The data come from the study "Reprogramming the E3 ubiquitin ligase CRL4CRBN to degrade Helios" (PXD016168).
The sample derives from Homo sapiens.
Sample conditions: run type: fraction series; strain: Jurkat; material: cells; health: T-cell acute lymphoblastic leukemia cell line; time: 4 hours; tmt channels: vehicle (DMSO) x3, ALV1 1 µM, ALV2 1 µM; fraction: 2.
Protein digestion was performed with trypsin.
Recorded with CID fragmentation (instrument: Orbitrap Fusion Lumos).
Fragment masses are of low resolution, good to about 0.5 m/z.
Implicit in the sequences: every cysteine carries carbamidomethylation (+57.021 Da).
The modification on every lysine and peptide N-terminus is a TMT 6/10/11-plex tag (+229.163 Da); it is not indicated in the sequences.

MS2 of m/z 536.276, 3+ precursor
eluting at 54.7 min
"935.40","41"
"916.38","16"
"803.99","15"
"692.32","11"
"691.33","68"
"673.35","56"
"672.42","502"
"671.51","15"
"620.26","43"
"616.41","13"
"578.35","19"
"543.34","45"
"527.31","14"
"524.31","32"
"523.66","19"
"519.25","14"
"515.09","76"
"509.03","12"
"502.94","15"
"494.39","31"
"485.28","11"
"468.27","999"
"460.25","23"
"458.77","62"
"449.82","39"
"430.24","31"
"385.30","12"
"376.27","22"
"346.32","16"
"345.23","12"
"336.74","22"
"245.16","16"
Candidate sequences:
1. TVIEPM[+15.9949]ACDGLR - 99%
Modifications: oxidation on M6; Matched intensity: 85%; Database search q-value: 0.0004; Organism: Homo sapiens; Precursor neutral mass: 1605.806 Da
Peak identities:
* 468.27 = y8++
* 672.42 = b4
* 691.33 = y6
* 458.77 = b6++
* 673.35 = b4 isotope
* 543.34 = b3
* 620.26 = y5
* 935.40 = y8
* 449.82 = b6-H2O++
* 430.24 = b2
* 494.39 = b7++
* 460.25 = y4
* 336.74 = b4++
* 692.32 = y6 isotope